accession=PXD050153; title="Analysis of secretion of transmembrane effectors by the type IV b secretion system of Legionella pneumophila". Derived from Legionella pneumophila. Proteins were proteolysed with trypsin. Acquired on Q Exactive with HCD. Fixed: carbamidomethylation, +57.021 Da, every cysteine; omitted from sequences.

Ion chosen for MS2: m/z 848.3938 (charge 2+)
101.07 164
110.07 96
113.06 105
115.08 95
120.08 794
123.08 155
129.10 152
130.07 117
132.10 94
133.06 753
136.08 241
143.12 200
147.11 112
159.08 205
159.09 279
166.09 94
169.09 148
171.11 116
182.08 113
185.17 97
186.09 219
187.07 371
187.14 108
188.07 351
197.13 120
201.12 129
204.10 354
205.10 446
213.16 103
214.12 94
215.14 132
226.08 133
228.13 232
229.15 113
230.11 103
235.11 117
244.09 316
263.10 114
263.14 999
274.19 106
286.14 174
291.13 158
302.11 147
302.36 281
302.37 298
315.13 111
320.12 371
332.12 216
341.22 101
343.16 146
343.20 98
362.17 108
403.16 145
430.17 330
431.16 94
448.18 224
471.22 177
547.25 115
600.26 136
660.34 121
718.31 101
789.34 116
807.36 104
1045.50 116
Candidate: TSDM[Oxidation]LTAATQLVQDW
Probability: 90%
Precursor error: -5.4 ppm | Explained intensity: 20% | Backbone bonds with an ion: 6 of 14 | Measured neutral mass: 1694.773 Da
What each peak is:
- 101.07: immonium Q
- 159.09: immonium W
- 205.10: y1
- 302.11: y2-H2O
- 320.12: y2
- 430.17: y3-H2O
- 431.16: y3-NH3
- 448.18: y3
- 547.25: y4
- 660.34: y5
- 718.31: b7-H2O
- 789.34: b8-H2O
- 807.36: b8